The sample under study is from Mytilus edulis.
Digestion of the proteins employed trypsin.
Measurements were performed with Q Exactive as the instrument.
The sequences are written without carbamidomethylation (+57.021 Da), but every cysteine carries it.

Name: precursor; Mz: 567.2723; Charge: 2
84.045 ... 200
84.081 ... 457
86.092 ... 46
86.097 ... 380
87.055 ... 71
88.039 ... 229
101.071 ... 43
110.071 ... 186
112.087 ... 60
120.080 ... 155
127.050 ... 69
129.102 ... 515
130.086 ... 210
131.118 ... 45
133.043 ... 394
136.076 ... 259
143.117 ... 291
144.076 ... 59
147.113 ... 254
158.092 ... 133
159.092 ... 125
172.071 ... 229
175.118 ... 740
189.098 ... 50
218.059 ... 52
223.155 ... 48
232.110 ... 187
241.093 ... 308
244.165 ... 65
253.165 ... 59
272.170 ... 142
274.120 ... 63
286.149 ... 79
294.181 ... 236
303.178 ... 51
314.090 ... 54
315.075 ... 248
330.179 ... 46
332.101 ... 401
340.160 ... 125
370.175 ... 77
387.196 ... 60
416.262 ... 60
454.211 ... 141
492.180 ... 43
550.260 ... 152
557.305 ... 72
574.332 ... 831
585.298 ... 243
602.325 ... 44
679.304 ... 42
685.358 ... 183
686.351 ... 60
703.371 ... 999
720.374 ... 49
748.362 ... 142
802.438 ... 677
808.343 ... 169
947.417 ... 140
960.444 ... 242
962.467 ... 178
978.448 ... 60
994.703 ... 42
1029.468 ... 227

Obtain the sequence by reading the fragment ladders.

Neutral mass 1132.530 Da (precursor m/z 567.2723, 2+).

y ladder as read from the C-terminus, with water plus a proton (19.018) as the base:
y1 175.118: +156.100 = R
y2 303.178: +128.060 = Q
y3 416.262: +113.084 = L/I
y5 574.332: +158.070 = a gap that may be A + S, or G + T (this step gives no order)
y6 703.371: +129.039 = E
y7 802.438: +99.067 = V
y8 962.467: +160.029 = C(+57.02)
Gap between the last y ion and the whole peptide (MH+): 171.07 = a gap that may be G + N (this step gives no order)

Reading the b ions from the N-terminus, with a proton (1.007) as the start:
b2 172.071: +171.064 = a gap that may be G + N (this step gives no order)
b3 332.101: +160.030 = C(+57.02)

Combined: (171.064 Da)CVE(158.070 Da)LQR. These steps give only the mass of each gap. L stands for leucine or isoleucine, which have the same mass.

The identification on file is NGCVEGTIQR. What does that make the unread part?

The gap of 171.064 is NG, calculated 171.064.
The gap of 158.070 is GT, calculated 158.069.
Its calculated mass is 1132.530 Da, and the precursor gives 1132.530.

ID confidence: 0.99
Fragment annotation: 84.045: immonium E-18, 86.097: immonium L/I, 87.055: a(1), 101.071: immonium Q, 112.087: immonium R-17, 133.043: immonium C(cam), 144.076: a(2), 158.092: y(1)-17, 172.071: b(2), 175.118: y(1), 218.059: internal-GC, 286.149: y(2)-17, 303.178: y(2), 314.090: b(3)-18, 315.075: b(3)-17, 332.101: b(3), 416.262: y(3), 557.305: y(5)-17, 574.332: y(5), 685.358: y(6)-18, 686.351: y(6)-17, 703.371: y(6), 802.438: y(7), 962.467: y(8)